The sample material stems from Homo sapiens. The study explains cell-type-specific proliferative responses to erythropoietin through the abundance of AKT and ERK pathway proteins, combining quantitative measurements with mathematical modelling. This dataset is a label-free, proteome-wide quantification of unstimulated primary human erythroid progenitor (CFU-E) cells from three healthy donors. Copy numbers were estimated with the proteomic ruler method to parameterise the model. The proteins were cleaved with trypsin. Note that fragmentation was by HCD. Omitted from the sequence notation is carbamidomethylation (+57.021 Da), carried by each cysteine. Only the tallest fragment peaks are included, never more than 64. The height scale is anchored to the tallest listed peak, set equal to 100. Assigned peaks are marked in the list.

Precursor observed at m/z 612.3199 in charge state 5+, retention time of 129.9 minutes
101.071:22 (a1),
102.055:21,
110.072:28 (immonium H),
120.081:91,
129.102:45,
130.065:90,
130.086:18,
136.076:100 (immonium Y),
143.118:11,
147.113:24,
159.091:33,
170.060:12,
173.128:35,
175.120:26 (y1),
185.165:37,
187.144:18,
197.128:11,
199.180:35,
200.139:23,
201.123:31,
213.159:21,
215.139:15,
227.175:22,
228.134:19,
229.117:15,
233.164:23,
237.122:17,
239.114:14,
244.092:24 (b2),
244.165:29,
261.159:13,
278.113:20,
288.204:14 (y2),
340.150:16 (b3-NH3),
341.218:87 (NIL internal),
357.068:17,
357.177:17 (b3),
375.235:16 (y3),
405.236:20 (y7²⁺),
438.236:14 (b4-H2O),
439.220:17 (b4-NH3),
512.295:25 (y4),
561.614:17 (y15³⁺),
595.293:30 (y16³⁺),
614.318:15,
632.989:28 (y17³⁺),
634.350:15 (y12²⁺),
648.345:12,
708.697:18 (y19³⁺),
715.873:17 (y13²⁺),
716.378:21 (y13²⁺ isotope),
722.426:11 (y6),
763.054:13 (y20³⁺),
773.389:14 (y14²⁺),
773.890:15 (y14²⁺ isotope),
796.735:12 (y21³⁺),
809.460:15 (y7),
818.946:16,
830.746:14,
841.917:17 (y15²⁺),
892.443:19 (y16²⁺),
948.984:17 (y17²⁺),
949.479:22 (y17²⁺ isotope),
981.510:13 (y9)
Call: QDIVLTTYNILTHDYGTKGDSPLHSIR (0.99)
Modifications: none
Chemical formula: C135H213N37O44
Error: +2.1 ppm
Share of listed intensity explained: 48%
Cleavages seen: 18 of 26
Source protein: Helicase-like transcription factor (HLTF, Q14527)
Protein's organism: Homo sapiens
Observed mass: 3056.563 Da
Stretches of unproven order: Q1-D2, V4-T6, N9-I10, G16-K18, G19-D20, P22-L23